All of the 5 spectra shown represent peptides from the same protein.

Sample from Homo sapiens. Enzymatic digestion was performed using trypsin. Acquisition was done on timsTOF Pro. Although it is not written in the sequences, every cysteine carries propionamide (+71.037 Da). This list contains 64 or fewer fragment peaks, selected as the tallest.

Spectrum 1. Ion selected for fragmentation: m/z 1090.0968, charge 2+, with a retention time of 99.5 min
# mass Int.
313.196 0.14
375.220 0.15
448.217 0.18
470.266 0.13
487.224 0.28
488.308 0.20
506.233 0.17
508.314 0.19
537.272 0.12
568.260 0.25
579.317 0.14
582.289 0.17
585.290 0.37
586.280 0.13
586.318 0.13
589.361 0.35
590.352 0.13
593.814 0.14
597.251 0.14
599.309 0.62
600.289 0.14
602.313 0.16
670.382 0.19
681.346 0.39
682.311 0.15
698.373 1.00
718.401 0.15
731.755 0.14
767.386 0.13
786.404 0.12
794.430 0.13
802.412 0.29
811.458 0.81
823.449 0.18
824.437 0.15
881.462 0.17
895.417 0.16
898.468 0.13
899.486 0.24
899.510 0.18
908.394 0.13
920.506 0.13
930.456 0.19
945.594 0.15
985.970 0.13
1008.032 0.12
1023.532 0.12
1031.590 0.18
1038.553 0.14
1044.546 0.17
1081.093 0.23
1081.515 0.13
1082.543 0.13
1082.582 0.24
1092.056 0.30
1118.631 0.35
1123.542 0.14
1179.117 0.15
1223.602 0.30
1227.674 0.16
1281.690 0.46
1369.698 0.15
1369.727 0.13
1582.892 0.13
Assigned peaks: 375.220 y3, 470.266 b4, 488.308 y4, 589.361 y5, 599.309 b5, 670.382 a6, 681.346 b6-17, 698.373 b6, 718.401 y6, 794.430 b7-17, 811.458 b7, 881.462 b8-17, 1031.590 y9, 1081.093 parent-18^2, 1118.631 y10, 1281.690 y11
Hits:
1. LLNEEVLSYSSLLETIEVK (confident)

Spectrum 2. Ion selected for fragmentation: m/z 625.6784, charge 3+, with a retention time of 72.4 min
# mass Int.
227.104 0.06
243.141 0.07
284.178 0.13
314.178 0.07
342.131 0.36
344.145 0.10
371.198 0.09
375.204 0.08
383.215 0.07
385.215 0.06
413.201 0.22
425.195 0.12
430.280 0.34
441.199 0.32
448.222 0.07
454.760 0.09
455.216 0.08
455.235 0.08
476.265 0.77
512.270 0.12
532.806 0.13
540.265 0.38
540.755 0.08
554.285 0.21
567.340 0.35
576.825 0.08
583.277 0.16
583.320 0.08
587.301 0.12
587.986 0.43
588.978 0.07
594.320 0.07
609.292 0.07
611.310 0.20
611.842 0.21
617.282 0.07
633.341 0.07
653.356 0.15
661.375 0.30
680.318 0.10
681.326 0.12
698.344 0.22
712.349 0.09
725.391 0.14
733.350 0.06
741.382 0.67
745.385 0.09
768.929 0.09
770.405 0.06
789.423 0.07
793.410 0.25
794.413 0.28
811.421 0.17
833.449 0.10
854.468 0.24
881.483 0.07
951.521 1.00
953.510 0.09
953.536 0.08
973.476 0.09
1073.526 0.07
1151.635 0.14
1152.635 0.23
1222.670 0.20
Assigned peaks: 227.104 int PE, 342.131 int PED, 344.145 int EDV, 371.198 y6^2, 425.195 int LCH, 430.280 y4, 441.199 int PEDV, 455.216 b4, 476.265 y8^2, 532.806 y9^2, 540.265 int PEDVV, 554.285 b5, 567.340 y5, 587.986 y16^3, 611.842 y11^2, 653.356 b6, 661.375 y12^2, 741.382 y6, 793.410 b8-18, 794.413 b15^2, 811.421 b8, 854.468 y7, 881.483 y16^2, 951.521 y8, 1151.635 y10, 1222.670 y11
Hits:
1. IPEDVVASLPLCHAALR (confident)

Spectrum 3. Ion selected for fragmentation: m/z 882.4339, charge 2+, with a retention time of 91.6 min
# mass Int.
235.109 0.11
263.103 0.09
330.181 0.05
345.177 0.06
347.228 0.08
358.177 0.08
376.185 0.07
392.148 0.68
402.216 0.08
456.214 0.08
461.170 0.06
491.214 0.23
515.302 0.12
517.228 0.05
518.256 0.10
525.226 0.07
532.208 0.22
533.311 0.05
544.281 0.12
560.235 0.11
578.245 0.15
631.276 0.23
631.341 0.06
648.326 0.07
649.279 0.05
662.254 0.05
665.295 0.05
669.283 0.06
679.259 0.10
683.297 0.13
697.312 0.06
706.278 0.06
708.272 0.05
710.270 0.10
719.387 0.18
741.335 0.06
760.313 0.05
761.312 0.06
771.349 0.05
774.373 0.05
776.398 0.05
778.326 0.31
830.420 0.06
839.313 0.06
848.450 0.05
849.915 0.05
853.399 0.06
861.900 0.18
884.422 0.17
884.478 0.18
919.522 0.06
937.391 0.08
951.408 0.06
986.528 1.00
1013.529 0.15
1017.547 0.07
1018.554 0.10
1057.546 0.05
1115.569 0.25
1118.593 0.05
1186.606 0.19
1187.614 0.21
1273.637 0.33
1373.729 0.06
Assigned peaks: 235.109 a2, 263.103 b2, 347.228 y3, 358.177 int FEV-18, 376.185 int FEV, 392.148 b3, 491.214 b4, 515.302 y4-18, 533.311 y4, 560.235 b5-18, 578.245 b5, 631.276 b6-18, 648.326 y5, 649.279 b6, 760.313 b7-18, 776.398 y6, 778.326 b7, 986.528 y8, 1115.569 y9, 1186.606 y10, 1187.614 y10+i, 1273.637 y11
Hits:
1. DFEVSAEPIQDWLSK (confident)

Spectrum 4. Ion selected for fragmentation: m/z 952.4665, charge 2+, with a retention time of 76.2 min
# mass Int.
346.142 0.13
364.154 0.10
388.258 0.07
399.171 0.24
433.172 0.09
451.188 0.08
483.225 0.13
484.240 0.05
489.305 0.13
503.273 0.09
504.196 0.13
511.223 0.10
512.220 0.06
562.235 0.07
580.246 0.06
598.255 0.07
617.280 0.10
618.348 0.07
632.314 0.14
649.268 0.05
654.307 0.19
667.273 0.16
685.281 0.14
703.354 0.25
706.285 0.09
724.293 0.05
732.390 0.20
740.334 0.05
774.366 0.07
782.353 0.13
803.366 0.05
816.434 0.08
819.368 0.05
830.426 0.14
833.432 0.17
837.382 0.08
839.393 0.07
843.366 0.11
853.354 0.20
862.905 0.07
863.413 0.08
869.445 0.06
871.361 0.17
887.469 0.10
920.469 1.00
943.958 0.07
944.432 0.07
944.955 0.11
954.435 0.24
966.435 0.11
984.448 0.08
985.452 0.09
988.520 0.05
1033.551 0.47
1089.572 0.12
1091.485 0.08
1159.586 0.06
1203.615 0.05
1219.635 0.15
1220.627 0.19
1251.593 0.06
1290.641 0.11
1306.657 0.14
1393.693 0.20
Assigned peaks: 346.142 b3-18, 364.154 b3, 388.258 y3, 483.225 a4, 489.305 y4, 511.223 b4, 580.246 b5-18, 598.255 b5, 618.348 y5, 667.273 b6-18, 685.281 b6, 732.390 y6, 833.432 y7, 843.366 a7, 853.354 b7-18, 871.361 b7, 920.469 y8, 943.958 parent-17^2, 966.435 b8-18, 984.448 b8, 985.452 b8+i, 1033.551 y9, 1219.635 y10, 1220.627 y10+i, 1306.657 y11, 1393.693 y12
Hits:
1. FSEFSSWISTNETQLK (confident)

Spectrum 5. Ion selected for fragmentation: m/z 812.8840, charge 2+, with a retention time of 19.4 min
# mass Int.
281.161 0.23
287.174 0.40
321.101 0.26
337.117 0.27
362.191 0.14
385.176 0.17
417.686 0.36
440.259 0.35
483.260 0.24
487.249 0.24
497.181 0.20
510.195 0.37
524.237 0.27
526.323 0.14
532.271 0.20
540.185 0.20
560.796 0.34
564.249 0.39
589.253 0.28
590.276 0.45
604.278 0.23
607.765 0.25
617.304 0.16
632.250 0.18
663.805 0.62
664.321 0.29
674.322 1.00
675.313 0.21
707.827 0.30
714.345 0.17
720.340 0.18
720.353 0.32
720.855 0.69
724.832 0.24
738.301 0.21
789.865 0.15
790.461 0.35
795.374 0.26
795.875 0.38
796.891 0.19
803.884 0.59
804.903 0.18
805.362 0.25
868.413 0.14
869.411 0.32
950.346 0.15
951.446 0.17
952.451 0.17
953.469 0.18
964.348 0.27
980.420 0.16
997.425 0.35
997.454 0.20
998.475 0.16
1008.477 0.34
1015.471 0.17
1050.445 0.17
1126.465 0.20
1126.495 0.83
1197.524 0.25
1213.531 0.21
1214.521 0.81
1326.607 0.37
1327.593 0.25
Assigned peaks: 281.161 b3-18, 617.304 y6, 663.805 y13^2, 674.322 y7, 720.353 y14^2, 803.884 parent-18^2, 868.413 y9, 951.446 b9, 952.451 b9+i, 980.420 y10-17, 997.454 y10, 1008.477 b10, 1126.495 y11, 1213.531 y12, 1326.607 y13
Hits:
1. GQLLSEEGHGAGQEGR (confident)

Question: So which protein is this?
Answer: Nesprin-1 (SYNE1, Q8NF91).